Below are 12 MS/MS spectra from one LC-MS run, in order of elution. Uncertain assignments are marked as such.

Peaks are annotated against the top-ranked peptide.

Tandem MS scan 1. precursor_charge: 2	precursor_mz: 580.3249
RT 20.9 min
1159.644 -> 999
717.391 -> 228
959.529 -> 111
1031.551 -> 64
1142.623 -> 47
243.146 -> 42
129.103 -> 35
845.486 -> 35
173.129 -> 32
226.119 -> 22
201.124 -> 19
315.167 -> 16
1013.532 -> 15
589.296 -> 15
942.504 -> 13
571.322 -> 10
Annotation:
717.391	y6+
845.486	y7+ +K
959.529	y8+ +N
201.124	b2+ +SI
315.167	b3+ +N
1013.532	b9+
129.103	y1-H2O+
942.504	y8-NH3+
173.129	a2+
571.322	parent-H2O++
1159.644	parent+
Candidate sequences: {"SINKPTSERK": "90%"}

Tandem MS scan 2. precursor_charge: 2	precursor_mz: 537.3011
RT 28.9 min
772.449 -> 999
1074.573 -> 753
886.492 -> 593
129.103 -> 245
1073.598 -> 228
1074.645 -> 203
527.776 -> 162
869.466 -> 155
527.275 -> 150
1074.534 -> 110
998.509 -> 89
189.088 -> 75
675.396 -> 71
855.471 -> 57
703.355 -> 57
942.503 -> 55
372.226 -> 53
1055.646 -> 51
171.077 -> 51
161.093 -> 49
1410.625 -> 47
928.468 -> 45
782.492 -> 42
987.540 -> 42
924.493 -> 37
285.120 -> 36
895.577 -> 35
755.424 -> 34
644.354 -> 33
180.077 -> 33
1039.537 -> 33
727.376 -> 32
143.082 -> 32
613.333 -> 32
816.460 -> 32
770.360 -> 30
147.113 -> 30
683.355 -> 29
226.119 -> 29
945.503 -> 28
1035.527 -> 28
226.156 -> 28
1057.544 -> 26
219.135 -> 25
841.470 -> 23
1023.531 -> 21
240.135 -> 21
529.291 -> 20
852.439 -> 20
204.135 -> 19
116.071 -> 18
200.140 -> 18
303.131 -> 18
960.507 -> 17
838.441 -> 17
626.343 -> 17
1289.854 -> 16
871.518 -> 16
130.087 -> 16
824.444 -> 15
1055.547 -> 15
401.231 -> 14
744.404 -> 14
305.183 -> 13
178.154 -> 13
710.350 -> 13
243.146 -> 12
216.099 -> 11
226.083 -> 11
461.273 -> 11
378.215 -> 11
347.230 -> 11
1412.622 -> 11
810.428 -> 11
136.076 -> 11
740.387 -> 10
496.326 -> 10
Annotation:
219.135	y2+ +SL
347.230	y3+ +K
461.273	y4+ +N
816.460	y8+
945.503	y9+ +E
613.333	b6+
727.376	b7+ +N
855.471	b8+ +K
942.503	b9+ +S
240.135	b2-H2O+
710.350	b7-NH3+
838.441	b8-NH3+
924.493	b9-H2O+
1073.598	parent+
Candidate sequences: {"KEGANINKSL": "90%"}

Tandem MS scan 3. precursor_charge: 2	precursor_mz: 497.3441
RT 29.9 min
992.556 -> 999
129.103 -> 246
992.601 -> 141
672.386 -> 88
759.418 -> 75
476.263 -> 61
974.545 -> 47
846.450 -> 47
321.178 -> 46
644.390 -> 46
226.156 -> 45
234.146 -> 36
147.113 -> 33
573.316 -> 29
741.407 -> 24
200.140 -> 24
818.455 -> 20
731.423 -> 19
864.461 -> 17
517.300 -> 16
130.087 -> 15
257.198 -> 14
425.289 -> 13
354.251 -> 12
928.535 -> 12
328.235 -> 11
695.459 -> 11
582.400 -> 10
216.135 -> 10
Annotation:
147.113	y1+ +K
582.400	y5+
129.103	y1-H2O+
130.087	y1-NH3+
257.198	y2-H2O+
354.251	y3-H2O+
Candidate sequences: {"GILKPLPKK": "90%"}

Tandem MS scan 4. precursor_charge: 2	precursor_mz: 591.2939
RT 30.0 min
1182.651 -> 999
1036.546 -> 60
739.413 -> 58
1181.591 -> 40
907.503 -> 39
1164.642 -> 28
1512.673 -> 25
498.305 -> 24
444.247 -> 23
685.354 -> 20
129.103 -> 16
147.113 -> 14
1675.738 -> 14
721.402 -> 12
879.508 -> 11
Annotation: nothing assigned
Candidate sequences: {"SEEQRKEYL": "60%", "something unlisted": "40%"}
Another precursor seems to contribute: RLVEPGSPAEK [z=2] - y1+ 147.113, y4+ 444.247, b4+ 498.305, y7+ 685.354, b7+ 739.413, b9+ 907.503, b10+ 1036.546

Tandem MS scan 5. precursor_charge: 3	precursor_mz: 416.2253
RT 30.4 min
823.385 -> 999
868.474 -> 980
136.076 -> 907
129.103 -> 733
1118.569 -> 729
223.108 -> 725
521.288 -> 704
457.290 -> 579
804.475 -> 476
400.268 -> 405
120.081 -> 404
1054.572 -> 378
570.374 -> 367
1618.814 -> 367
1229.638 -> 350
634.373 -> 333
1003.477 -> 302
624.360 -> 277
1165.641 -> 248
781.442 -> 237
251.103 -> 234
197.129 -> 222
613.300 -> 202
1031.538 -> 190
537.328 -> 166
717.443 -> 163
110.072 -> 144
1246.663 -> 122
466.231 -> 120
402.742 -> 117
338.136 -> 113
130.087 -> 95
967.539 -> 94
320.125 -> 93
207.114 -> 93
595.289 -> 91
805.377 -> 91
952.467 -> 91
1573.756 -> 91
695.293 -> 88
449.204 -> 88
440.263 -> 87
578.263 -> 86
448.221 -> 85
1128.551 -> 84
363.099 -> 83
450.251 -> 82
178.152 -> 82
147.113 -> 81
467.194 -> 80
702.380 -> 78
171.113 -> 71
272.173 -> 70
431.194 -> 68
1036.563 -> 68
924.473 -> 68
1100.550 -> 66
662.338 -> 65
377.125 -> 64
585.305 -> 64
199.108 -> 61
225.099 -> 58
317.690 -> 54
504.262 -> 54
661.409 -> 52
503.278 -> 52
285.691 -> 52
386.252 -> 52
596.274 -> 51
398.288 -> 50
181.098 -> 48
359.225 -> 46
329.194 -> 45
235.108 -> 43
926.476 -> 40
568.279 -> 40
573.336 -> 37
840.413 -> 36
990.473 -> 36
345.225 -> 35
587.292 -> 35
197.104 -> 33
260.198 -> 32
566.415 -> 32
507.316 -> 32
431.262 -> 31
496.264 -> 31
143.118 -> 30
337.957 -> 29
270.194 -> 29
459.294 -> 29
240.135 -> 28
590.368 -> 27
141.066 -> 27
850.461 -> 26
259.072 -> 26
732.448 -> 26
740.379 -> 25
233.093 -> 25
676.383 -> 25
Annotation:
147.113	y1+ +K
450.251	y3+ +RM[+15.9949]
521.288	y4+ +A
634.373	y5+ +I
317.690	y5++
781.442	y6+ +F
868.474	y7+ +S
1031.538	y8+ +Y
1118.569	y9+ +S
466.231	b4+
613.300	b5+ +F
1100.550	b9+
129.103	y1-H2O+
130.087	y1-NH3+
386.252	y3-CH4SO+
457.290	y4-CH4SO+
503.278	y4-H2O+
504.262	y4-NH3+
570.374	y5-CH4SO+
285.691	y5-CH4SO++
717.443	y6-CH4SO+
804.475	y7-CH4SO+
850.461	y7-H2O+
967.539	y8-CH4SO+
1054.572	y9-CH4SO+
199.108	b2-NH3+
181.098	b3-H2O++
448.221	b4-H2O+
449.204	b4-NH3+
595.289	b5-H2O+
596.274	b5-NH3+
1036.563	b9-CH4SO+
585.305	a5+
1246.663	parent+
320.125	internal SYS-H2O
338.136	internal SYS
120.081	imm F
136.076	imm Y
Candidate sequences: {"KSYSFIARM[+15.9949]K": "99%"}

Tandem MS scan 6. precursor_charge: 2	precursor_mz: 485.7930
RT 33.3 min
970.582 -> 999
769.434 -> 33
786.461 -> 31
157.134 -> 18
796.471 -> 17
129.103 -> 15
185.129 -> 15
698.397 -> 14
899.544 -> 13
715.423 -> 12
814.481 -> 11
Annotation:
715.423	y6+
786.461	y7+ +A
899.544	y8+ +L
185.129	b2+ +AL
796.471	b8+
698.397	y6-NH3+
769.434	y7-NH3+
157.134	a2+
970.582	parent+
Candidate sequences: {"ALAAALRER": "80%", "ALAAALERR": "10%", "something unlisted": "10%"}

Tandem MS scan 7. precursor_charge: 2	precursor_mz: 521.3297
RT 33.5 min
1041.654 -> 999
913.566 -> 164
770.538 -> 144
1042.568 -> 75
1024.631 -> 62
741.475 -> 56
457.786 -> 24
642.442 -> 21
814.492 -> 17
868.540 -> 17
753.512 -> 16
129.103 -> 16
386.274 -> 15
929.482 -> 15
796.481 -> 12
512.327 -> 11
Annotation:
770.538	y6+
796.481	b7+
753.512	y6-NH3+
868.540	y7-NH3+
129.103	a2+
512.327	parent-H2O++
1041.654	parent+
Candidate sequences: {"GVDIRVRVK": "90%"}

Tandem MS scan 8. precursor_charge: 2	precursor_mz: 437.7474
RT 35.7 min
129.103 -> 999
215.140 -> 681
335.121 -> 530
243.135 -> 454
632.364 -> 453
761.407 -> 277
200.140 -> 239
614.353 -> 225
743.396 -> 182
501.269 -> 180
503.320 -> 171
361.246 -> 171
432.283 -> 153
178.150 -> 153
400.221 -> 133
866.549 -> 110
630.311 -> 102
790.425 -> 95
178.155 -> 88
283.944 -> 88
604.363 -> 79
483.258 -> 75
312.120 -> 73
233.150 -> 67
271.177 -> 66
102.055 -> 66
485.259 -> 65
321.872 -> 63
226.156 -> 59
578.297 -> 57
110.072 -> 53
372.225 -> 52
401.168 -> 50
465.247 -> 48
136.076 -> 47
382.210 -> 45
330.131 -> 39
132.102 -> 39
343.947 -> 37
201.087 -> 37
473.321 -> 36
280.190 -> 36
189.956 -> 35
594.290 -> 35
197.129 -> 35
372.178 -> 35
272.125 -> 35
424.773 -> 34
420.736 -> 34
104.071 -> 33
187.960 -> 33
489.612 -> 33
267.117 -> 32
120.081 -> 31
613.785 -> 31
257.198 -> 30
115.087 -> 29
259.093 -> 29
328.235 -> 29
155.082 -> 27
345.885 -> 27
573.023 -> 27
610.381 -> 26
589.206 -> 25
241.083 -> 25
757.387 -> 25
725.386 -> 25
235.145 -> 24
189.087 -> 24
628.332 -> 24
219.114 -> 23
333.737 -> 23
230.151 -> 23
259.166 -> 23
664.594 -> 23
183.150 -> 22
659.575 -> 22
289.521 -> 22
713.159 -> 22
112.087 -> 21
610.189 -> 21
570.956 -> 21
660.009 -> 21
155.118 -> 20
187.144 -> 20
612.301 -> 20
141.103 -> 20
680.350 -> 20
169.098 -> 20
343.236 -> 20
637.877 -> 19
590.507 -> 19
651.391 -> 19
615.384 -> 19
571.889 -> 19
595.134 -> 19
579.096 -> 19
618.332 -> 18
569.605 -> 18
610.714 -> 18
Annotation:
132.102	y1+ +I
233.150	y2+ +T
361.246	y3+ +K
432.283	y4+ +A
503.320	y5+ +A
632.364	y6+ +E
761.407	y7+ +E
243.135	b2+ +LE
372.178	b3+ +E
743.396	b7+
343.236	y3-H2O+
614.353	y6-H2O+
725.386	b7-H2O+
215.140	a2+
271.177	internal AAK
272.125	internal EAA
312.120	internal EEA-H2O
330.131	internal EEA
372.225	internal AAKT
400.221	internal EAAK
401.168	internal EEAA
102.055	imm E
Candidate sequences: {"LEEAAKTI": "99%"}

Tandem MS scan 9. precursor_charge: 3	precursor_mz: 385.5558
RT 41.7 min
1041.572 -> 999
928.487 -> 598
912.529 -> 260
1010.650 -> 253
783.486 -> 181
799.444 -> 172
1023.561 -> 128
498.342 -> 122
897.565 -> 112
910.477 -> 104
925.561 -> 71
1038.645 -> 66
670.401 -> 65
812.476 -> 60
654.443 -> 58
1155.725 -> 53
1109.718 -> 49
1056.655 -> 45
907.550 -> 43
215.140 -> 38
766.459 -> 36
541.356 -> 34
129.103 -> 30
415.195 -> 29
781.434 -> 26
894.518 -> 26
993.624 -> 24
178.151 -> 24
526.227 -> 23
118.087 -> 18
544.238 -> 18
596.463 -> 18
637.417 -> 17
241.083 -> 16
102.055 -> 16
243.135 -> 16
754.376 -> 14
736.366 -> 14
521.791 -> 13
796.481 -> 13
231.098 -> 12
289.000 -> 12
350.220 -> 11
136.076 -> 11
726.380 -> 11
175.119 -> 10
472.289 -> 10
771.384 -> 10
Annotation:
498.342	y4+
654.443	y5+ +R
783.486	y6+ +E
912.529	y7+ +E
1041.572	y8+ +E
243.135	b2+ +IE
754.376	b6+
1023.561	b8+ +IR
637.417	y5-NH3+
766.459	y6-NH3+
894.518	y7-H2O+
736.366	b6-H2O+
215.140	a2+
726.380	a6+
544.238	internal EEER
102.055	imm E
Candidate sequences: {"IEEERPIRL": "99%"}
Another precursor seems to contribute: REELRKLLV [z=3] - y1+ 118.087, b3+ 415.195, b6+ 812.476, b7+ 925.561, b8+ 1038.645

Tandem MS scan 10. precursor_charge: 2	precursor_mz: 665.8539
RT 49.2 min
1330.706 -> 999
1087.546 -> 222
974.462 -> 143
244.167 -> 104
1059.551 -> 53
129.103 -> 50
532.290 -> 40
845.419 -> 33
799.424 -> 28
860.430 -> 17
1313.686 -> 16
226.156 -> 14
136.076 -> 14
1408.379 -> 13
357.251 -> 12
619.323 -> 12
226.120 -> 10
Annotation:
244.167	y2+ +PK
357.251	y3+ +L
799.424	y7+
532.290	b4+
619.323	b5+ +S
845.419	b7+ +PE
974.462	b8+ +E
1087.546	b9+ +L
129.103	y1-H2O+
226.156	y2-H2O+
1059.551	a9+
1330.706	parent+
Candidate sequences: {"RIFDSPEELPK": "99%"}

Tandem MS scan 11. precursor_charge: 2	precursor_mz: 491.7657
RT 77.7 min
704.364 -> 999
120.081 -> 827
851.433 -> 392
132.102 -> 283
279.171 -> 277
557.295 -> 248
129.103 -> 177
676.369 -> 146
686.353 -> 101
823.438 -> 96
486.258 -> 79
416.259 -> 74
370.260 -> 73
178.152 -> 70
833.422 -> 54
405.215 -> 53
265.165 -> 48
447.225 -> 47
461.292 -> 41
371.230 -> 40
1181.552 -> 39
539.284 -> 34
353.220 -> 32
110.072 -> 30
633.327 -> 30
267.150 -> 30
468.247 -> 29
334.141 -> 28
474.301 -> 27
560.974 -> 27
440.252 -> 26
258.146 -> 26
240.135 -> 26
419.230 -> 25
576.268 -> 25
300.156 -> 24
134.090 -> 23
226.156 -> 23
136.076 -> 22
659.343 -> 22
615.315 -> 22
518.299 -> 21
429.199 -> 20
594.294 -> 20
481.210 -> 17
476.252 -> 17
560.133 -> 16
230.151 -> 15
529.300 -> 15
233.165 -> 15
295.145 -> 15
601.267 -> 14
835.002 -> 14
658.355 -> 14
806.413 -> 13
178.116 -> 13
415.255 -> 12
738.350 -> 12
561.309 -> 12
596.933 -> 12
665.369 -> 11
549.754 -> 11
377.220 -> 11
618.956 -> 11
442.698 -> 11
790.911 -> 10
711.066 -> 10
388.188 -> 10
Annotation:
132.102	y1+ +L
279.171	y2+ +F
258.146	b2+ +KE
371.230	b3+ +L
486.258	b4+ +D
557.295	b5+ +A
704.364	b6+ +F
851.433	b7+ +F
594.294	y5-H2O+
240.135	b2-H2O+
353.220	b3-H2O+
468.247	b4-H2O+
539.284	b5-H2O+
686.353	b6-H2O+
833.422	b7-H2O+
230.151	a2+
529.300	a5+
676.369	a6+
823.438	a7+
267.150	internal FF-CO
295.145	internal FF
300.156	internal LDA
334.141	internal DAF
429.199	internal ELDA
447.225	internal LDAF
481.210	internal DAFF
120.081	imm F
Candidate sequences: {"KELDAFFL": "99%"}

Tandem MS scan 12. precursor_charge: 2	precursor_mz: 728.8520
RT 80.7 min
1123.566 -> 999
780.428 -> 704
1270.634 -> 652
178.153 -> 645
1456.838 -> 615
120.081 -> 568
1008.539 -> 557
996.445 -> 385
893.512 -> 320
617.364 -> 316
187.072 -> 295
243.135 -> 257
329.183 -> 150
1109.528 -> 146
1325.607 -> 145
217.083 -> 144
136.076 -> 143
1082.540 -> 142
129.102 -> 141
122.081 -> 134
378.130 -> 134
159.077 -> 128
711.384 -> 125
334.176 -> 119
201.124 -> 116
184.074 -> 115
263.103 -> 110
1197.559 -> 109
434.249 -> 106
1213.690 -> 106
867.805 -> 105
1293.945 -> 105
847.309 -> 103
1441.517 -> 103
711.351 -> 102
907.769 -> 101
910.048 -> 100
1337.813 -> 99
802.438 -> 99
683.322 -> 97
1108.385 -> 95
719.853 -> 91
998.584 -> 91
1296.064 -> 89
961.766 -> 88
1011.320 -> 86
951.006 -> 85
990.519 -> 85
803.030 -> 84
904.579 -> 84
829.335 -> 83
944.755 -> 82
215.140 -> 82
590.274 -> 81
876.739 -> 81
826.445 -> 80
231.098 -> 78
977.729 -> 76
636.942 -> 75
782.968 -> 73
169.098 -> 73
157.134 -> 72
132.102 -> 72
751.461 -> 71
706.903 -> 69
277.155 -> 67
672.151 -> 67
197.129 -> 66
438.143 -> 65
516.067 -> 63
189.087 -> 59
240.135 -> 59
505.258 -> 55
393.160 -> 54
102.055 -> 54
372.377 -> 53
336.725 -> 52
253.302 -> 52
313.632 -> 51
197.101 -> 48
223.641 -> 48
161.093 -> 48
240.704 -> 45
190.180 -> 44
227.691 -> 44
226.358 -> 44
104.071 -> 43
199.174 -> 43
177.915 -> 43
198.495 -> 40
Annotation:
132.102	y1+ +L
617.364	y5+
780.428	y6+ +Y
893.512	y7+ +L
1008.539	y8+ +D
1123.566	y9+ +D
1270.634	y10+ +F
187.072	b2+ +GE
996.445	b8+
1109.528	b9+ +I
1325.607	b11+ +SE
243.135	y2-H2O+
590.274	b10-NH3++
159.077	a2+
719.853	parent-H2O++
189.087	internal SE-CO
201.124	internal IS
217.083	internal SE
263.103	internal FD
277.155	internal LY
378.130	internal FDD
102.055	imm E
120.081	imm F
136.076	imm Y
Candidate sequences: {"GEFDDLYRISEL": "99%"}

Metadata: The biological source of the sample is Homo sapiens. Immunopeptidomics of the human ECN90 beta-cell line, resting or exposed to interferon-alpha, to see how the cytokine changes the HLA class I peptide repertoire. Only interferon-alpha-treated runs are present in this subset, with biological replicates split into odd and even HPLC fractions. The sample: strain: ECN90 beta-cell line; material: pancreatic beta cells; treatment: interferon-alpha; fraction: even HPLC fractions pool. Digestion protocol: none (no protease). Mass spectrometer: Q Exactive HF.